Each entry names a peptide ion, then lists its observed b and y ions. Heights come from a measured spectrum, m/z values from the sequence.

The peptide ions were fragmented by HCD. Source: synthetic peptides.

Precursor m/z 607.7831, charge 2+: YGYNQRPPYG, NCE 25
221.092;29 b2
239.103;1 y2
336.155;9 y3
384.155;19 b3
391.683;2 b6^2
416.209;7 y7^2
433.208;83 y4
440.209;12 b7^2
488.735;15 b8^2
497.741;34 y8^2
498.198;9 b4
526.251;8 y9^2
570.267;37 b9^2
589.309;64 y5
626.257;7 b5
717.368;52 y6
782.358;51 b6
831.411;100 y7
879.411;4 b7
976.464;3 b8
994.474;26 y8
1051.496;51 y9

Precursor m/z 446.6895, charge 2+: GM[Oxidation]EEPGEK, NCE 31
147.113;14 y1
205.064;21 b2
276.155;4 y2
333.177;6 y3
334.107;5 b3
418.179;5 y7^2
430.230;100 y4
559.272;12 y5
688.315;48 y6

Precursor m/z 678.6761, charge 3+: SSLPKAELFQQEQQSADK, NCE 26
147.113;11 y1
175.071;17 b2
262.140;20 y2
288.155;11 b3
333.177;14 y3
385.208;9 b4
413.737;6 b8^2
420.209;43 y4
467.217;11 y8^2
487.271;11 b9^2
531.247;34 y9^2
548.267;29 y5
551.301;14 b10^2
604.781;14 y10^2
615.330;14 b11^2
661.323;6 y11^2
676.326;54 y6
679.851;14 b12^2
713.383;29 b7
743.880;3 b13^2
805.369;91 y7
807.910;6 b14^2
826.467;100 b8
873.936;94 y15^2
930.479;14 y16^2
933.427;97 y8
973.535;57 b9
1061.486;31 y9
1101.594;20 b10
1208.554;3 y10
1229.652;6 b11

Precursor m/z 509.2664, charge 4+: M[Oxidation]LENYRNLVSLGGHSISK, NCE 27
147.113;17 y1
234.145;7 y2
261.127;21 b2
286.164;10 y5^2
314.674;7 y6^2
343.185;21 y7^2
390.169;7 b3
399.727;17 y8^2
434.261;17 y4
443.243;62 y9^2
456.597;3 y13^3
469.213;10 b7^2
492.777;31 y10^2
510.951;14 y14^3
525.755;14 b8^2
548.965;24 y15^3
571.320;7 y5
575.290;7 b9^2
591.980;100 y16^3
606.341;7 y12^2
618.806;7 b10^2
628.341;14 y6
629.674;31 y17^3
685.363;62 y7
798.447;10 y8
885.479;34 y9

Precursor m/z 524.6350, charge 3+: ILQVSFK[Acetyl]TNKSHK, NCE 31
147.113;11 y1
227.175;26 b2
284.172;6 y2
355.234;10 b3
371.204;7 y3
442.751;8 y7^2
499.299;2 y4
516.285;15 y8^2
559.801;52 y9^2
609.336;78 y10^2
613.342;6 y5
673.365;100 y11^2
714.389;18 y6
729.907;70 y12^2
884.495;13 y7
1031.563;9 y8
1118.595;28 y9
1217.664;9 y10

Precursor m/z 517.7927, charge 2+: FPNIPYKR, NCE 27
175.119;6 y1
245.128;9 b2
359.171;11 b3
395.732;5 y6^2
444.259;100 y7^2
466.277;1 y3
472.255;13 b4
563.330;62 y4
676.414;9 y5
790.457;23 y6
860.466;1 b7
887.510;5 y7

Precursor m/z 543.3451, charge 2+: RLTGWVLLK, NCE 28
147.113;47 y1
260.197;30 y2
307.674;2 b5^2
357.208;7 b6^2
373.281;15 y3
413.750;7 b7^2
614.341;14 b5
713.409;71 b6
816.498;2 y7
826.493;100 b7
929.582;3 y8
939.577;52 b8

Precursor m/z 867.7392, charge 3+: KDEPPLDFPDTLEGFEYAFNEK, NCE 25
147.113;6 y1
276.155;6 y2
373.172;23 b3
390.198;23 y3
470.225;5 b4
524.243;6 y8^2
537.267;38 y4
608.304;41 y5
617.275;4 y10^2
628.296;27 b11^2
673.817;4 y11^2
680.361;15 b6
684.838;35 b12^2
724.341;2 y12^2
749.359;33 b13^2
771.367;71 y6
777.870;20 b14^2
795.388;36 b7
830.380;33 y14^2
851.404;25 b15^2
900.410;55 y7
903.915;17 y15^2
915.925;21 b16^2
942.457;54 b8
997.457;6 b17^2
1032.975;10 b18^2
1047.478;27 y8
1066.497;2 y18^2
1104.500;100 y9
1106.510;22 b19^2
1115.023;8 y19^2
1154.536;10 b10
1179.544;17 y20^2
1233.542;61 y10
1255.584;22 b11
1346.626;9 y11
1368.668;14 b12
1497.711;8 b13
1554.732;8 b14
1562.701;3 y13
1659.754;3 y14

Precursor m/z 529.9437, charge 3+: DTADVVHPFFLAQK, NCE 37
147.113;48 y1
217.082;78 b2
275.171;25 y2
288.119;9 b3
346.208;49 y3
403.146;9 b4
425.745;20 y7^2
459.293;27 y4
494.274;62 y8^2
502.214;3 b5
543.808;3 y9^2
593.343;9 y10^2
606.361;27 y5
650.856;9 y11^2
686.375;8 y12^2
753.429;19 y6
850.482;100 y7
987.541;15 y8
1086.609;4 y9

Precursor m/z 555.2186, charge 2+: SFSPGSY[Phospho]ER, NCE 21
235.108;22 b2
322.140;22 b3
394.652;100 y6^2
438.168;84 y7^2
511.703;1 y8^2
547.191;2 y3
634.223;2 y4
691.245;9 y5
788.297;50 y6
875.329;25 y7

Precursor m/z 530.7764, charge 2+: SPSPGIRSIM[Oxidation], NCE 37
166.053;43 y1
185.092;94 b2
272.124;25 b3
279.137;2 y2
395.218;64 y7^2
438.734;2 y8^2
487.260;2 y9^2
522.270;9 y4
635.354;11 y5
692.376;49 y6
789.429;100 y7
876.461;46 y8
895.500;2 b9

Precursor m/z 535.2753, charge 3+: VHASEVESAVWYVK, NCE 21
147.113;16 y1
237.135;6 b2
246.181;9 y2
262.627;3 b5^2
298.166;14 y4^2
308.172;2 b3
312.161;12 b6^2
347.700;23 y5^2
376.682;35 b7^2
383.218;7 y6^2
395.204;2 b4
409.245;22 y3
420.198;26 b8^2
426.734;37 y7^2
455.717;15 b9^2
491.256;11 y8^2
505.251;14 b10^2
524.246;65 b5
540.790;2 y9^2
595.324;100 y4
598.291;8 b11^2
605.311;7 y10^2
623.315;81 b6
679.822;10 b12^2
694.392;88 y5
729.357;3 b13^2
752.357;48 b7
765.429;35 y6
839.389;13 b8
852.461;91 y7
910.427;23 b9
981.504;18 y8
1009.495;8 b10
1195.574;2 b11